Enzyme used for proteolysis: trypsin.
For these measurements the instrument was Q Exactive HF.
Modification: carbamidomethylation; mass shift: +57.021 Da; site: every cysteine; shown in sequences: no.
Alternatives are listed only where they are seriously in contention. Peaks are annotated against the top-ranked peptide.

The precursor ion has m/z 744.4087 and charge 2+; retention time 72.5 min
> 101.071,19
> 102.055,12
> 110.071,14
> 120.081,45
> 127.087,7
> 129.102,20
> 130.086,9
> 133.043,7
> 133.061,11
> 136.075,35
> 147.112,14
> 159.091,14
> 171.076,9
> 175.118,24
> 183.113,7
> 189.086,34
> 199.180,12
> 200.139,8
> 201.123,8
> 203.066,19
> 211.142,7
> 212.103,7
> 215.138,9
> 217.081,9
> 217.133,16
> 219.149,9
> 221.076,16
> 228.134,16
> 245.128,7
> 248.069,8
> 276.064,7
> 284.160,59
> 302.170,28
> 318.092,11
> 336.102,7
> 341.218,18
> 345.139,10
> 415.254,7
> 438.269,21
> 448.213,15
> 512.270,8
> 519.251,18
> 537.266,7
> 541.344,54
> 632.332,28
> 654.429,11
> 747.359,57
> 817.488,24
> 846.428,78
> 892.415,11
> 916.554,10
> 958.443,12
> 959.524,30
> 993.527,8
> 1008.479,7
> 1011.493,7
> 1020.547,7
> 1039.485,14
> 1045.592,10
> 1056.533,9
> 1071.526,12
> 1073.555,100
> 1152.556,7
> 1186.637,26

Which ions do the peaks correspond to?
175.118 y1 +R, 448.213 y4 +GSE, 519.251 y5 +A, 632.332 y6 +L, 747.359 y7 +D, 846.428 y8 +V, 1073.555 y10 +NL, 1186.637 y11 +I, 189.086 b2 +TS, 302.170 b3 +L, 415.254 b4 +I, 1056.533 y10-NH3, 171.076 b2-H2O, 284.160 b3-H2O, 512.270 b5-NH3, 183.113 int. SL-H2O, 200.139 int. IN-CO, 201.123 int. SL, 217.081 int. SE, 228.134 int. IN, 341.218 int. LIN, 345.139 int. AGSE, 102.055 Imm-E

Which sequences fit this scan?
TSLINLVDLAGSER [near certain, 99%]

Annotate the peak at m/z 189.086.
Ion: b2. m/z: 189.086. Corresponds to the first 2 residues (TS), charge 1+.